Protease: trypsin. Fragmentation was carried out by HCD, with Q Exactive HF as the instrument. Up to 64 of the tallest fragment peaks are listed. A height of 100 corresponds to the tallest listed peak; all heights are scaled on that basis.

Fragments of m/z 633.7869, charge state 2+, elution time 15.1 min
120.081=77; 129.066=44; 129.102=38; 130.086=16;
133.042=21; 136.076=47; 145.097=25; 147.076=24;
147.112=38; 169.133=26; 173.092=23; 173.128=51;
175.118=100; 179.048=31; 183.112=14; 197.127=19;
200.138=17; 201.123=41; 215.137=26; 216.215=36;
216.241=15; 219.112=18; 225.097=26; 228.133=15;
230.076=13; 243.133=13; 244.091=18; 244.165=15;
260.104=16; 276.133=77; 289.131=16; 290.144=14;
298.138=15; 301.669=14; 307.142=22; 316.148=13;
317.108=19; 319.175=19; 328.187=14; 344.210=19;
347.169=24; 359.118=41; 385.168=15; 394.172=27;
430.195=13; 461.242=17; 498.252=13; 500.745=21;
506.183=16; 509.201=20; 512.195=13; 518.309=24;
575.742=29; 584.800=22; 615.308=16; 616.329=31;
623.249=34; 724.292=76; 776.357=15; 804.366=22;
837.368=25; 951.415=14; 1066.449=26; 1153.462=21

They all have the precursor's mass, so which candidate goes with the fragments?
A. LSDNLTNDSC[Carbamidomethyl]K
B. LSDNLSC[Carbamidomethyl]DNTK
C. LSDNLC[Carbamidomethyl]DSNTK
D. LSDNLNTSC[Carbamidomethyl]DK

Option A, LSDNLTNDSC[Carbamidomethyl]K.

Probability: 0.99
Assignments:
y1	147.112
y2	307.142
y3	394.172
y4	509.201
y5	623.249
y6	724.292
y7	837.368
y8	951.415
y9	1066.449
y10	1153.462
b2	201.123
b3	316.148
b4	430.195
y1-H2O	129.102
y1-NH3	130.086
y2-H2O	289.131
b2-H2O	183.112
b3-H2O	298.138
a2	173.128
int(SDN)	317.108
immonium C(cam)	133.042